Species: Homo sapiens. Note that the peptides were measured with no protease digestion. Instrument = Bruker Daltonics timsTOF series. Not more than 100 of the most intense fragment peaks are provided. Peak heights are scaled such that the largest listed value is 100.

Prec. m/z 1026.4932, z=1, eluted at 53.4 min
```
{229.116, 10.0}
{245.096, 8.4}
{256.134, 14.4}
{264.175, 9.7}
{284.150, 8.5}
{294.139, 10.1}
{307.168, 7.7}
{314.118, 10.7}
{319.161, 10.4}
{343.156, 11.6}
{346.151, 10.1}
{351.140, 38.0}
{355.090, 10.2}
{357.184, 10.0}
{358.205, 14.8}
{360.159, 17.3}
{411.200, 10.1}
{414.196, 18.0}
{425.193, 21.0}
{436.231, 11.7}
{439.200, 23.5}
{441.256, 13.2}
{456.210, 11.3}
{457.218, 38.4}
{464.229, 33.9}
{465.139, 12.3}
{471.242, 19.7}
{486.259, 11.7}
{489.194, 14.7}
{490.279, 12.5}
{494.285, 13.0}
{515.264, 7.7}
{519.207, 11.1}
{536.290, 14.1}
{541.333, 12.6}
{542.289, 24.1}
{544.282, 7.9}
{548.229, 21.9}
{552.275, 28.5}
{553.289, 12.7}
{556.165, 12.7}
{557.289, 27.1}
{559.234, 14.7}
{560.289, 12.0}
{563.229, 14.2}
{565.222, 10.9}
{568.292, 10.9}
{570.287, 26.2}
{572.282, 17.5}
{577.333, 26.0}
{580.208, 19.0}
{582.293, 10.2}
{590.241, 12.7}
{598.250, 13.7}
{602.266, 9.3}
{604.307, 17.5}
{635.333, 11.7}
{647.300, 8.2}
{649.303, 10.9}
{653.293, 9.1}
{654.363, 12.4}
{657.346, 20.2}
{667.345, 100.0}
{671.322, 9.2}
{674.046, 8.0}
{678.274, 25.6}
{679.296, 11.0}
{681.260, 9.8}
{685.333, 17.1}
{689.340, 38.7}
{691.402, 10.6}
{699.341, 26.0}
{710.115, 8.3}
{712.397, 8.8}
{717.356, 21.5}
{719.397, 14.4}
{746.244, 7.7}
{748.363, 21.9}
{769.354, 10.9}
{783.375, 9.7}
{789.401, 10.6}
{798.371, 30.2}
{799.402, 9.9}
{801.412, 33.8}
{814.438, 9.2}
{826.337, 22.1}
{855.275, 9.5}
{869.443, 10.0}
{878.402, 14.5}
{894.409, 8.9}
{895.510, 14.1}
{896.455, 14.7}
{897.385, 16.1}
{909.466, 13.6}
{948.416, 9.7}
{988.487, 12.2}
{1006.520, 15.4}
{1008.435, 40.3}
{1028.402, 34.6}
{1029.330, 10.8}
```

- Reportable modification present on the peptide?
  Nope.

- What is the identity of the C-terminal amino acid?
  Tyrosine (Y)

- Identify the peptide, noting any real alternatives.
  EVMPLFAGY (confidence 0.99)

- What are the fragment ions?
  b(2): 229.116
b(3): 360.159
b(4)-H2O: 439.200
b(4): 457.218
a(5): 542.289
b(5)-H2O: 552.275
b(5): 570.287
y(6): 667.345
b(6)-H2O: 699.341
b(6): 717.356
y(7): 798.371